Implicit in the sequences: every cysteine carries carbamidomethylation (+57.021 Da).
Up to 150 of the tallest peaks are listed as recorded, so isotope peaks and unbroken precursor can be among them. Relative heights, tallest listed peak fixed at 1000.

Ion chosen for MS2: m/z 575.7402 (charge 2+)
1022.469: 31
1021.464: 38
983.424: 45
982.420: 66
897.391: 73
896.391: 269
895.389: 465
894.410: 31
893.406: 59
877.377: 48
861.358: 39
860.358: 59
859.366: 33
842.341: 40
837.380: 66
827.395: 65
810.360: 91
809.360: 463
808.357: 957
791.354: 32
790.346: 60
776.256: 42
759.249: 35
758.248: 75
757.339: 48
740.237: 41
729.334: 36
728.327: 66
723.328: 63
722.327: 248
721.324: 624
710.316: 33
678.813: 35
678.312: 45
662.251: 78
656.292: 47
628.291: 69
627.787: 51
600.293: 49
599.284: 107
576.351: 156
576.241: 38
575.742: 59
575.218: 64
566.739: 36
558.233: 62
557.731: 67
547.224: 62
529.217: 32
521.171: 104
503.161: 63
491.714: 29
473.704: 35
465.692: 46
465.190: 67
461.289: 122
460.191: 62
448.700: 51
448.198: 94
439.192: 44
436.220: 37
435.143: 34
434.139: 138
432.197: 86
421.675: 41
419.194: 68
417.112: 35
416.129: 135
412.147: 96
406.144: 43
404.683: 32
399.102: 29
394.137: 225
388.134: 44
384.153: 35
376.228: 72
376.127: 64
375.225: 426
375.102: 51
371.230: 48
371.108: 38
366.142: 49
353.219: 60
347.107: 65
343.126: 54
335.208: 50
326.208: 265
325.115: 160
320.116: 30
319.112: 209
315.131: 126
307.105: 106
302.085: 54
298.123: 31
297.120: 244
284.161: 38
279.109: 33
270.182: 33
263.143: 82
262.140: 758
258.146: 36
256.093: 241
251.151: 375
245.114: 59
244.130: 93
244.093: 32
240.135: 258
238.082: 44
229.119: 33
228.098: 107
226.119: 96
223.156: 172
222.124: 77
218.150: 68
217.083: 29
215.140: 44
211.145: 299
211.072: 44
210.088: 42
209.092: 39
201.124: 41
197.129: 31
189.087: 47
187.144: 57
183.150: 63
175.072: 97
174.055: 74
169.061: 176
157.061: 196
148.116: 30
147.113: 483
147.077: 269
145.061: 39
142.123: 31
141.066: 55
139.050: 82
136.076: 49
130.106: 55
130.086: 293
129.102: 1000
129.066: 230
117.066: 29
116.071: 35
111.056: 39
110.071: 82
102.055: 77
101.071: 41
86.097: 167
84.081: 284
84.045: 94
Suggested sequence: unknown

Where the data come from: The biological source of the sample is Borreliella burgdorferi. Recorded for this sample: run type: fraction series; strain: B31-5A4; extract: total proteome, high pH reversed-phase fractionation; fraction: fraction 1.